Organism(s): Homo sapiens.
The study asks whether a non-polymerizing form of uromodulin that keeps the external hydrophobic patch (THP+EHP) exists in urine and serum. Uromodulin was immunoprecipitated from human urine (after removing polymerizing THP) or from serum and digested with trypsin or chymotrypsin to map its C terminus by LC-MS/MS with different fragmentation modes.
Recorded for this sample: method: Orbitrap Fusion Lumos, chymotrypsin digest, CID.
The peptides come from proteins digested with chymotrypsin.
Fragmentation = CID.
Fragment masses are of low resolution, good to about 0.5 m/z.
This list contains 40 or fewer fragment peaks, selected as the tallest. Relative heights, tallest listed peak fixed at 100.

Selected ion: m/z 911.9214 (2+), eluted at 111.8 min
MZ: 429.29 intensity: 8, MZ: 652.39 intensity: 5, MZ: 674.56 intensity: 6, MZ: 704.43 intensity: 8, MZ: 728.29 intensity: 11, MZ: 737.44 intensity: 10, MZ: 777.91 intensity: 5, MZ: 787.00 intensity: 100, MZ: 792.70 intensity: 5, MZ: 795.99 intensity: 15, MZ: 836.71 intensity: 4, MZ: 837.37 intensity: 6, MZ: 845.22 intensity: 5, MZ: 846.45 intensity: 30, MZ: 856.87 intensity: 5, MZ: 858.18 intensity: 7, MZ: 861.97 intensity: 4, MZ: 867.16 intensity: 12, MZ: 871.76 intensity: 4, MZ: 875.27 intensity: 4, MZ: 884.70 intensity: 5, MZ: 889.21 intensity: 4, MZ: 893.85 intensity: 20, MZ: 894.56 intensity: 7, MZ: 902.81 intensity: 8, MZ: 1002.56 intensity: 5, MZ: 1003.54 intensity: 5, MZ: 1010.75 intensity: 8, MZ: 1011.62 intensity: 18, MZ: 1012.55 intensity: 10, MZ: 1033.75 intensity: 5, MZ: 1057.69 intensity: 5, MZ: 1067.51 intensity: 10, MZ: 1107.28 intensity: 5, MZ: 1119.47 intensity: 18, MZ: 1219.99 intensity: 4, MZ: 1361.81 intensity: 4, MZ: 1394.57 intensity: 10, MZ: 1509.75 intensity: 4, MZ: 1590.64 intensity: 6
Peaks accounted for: y7 = 704.43 | y13 = 1394.57 | b4 = 429.29 | b7 +PC(cam)C(cam) = 846.45 | b10 +GDT = 1119.47 | b15 = 1590.64 | parent-H2O²⁺ = 902.81
Rank 1: FPLAPC(cam)C(cam)GDTPSSTVTL
Est. probability: 0.90
Alternative assignments: none found
Modified residues: carbamidomethylation on C6 and carbamidomethylation on C7; Calculated monoisotopic mass: 1821.8277 Da; Mass error: +0.3 ppm; Measured neutral mass: 1821.828 Da; Termini: one end was not made by the enzyme; Order taken from the database: F1-A4, P5-C7, G8-T10, P11-V15, T16-L17